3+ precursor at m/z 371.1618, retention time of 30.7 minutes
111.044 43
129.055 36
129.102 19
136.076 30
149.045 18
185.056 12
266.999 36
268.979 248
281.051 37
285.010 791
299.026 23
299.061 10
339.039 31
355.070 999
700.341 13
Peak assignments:
y6-H2O+	700.341
imm. Y	136.076
Interpretation: DDYEHAAKY
Match confidence: 0.60
Alternatives: something else, probability 0.40
Measured neutral mass: 1110.464 Da

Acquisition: The sample comes from Homo sapiens. The sample: material: primary tumor tissue (large intestine); clinical group: colorectal adenocarcinoma; extract: HLA class I peptides (W6/32 immunoprecipitation). A protease was not used on the sample before the peptides were measured. Source instrument: Orbitrap Ascend.